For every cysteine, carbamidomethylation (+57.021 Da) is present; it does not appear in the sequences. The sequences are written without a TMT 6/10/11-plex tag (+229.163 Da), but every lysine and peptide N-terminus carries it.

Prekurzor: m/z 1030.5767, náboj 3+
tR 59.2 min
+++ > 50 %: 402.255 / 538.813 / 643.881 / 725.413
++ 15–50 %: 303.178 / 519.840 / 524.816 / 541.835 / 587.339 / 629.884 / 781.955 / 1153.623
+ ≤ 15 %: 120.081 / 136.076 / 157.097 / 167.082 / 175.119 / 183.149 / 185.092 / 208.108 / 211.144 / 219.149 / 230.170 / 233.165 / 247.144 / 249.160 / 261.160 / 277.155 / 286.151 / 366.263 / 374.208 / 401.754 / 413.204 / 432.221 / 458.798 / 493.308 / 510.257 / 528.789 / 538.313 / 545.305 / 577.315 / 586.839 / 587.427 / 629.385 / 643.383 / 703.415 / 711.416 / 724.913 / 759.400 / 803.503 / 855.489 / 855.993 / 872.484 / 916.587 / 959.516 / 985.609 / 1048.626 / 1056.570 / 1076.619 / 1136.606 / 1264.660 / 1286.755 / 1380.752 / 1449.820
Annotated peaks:
175.12: y1 +R
303.18: y2 +Q
432.22: y3 +E
545.31: y4 +L
759.40: y6 +DV
872.48: y7 +L
959.52: y8 +S
1056.57: y9 +P
528.79: y9 2+
1153.62: y10 +P
577.32: y10 2+
1380.75: y12 +VQ
587.43: b1 +K
803.50: b3 +TD
402.26: b3 2+
916.59: b4 +L
458.80: b4 2+
1076.62: b5 +C
538.81: b5 2+
587.34: b6 2+ +P
1286.76: b7 +I
643.88: b7 2+
1449.82: b8 +Y
725.41: b8 2+
781.96: b9 2+ +I
855.49: b10 2+ +F
286.15: y2-NH3
1136.61: y10-NH3
1264.66: y11-NH3
1048.63: a5
157.10: int(PS-CO)
167.08: int(PS-H2O)
183.15: int(PI-CO)
185.09: int(PS)
211.14: int(PI)
219.15: int(FV-CO)
233.17: int(IF-CO)
247.14: int(FV)
249.16: int(IY-CO)
261.16: int(IF)
277.16: int(IY)
374.21: int(PIY)
413.20: int(PSLD)
510.26: int(PPSLD)
120.08: imm(F)
136.08: imm(Y)
230.17: whole tag
855.99: b10 2+ iso1
Interpretation: KTDLCPIYIFVQPPSLDVLEQR
Confidence: 0.99
Could also be: none
Modified residues: only the fixed ones
Molecular formula: C136[13C]8H231N31[15N]2O39S
Mass error: +1.5 ppm
Intensity explained: 78%
Backbone bonds with an ion: 18 of 21
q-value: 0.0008
From protein: Guanylate kinase (Guk1, Q64520)
Protein positions: 112-133
Organism: Mus musculus
Neutral mass: 3088.708 Da

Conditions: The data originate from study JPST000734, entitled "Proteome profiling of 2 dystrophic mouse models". Organism of origin: Mus musculus. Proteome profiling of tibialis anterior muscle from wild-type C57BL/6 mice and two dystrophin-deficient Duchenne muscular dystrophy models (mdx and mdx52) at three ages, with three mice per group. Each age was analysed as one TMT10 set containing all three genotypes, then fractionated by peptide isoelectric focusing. Experimental condition: strain: C57BL/6 background; material: tibialis anterior muscle; health: mixed: healthy and Duchenne muscular dystrophy models; time: 16 weeks of age; multiplexed genotypes: wild type, mdx, mdx52 (3 mice each); fraction: IEF fraction 50. Enzyme used for proteolysis: trypsin. Setup: Q Exactive, HCD.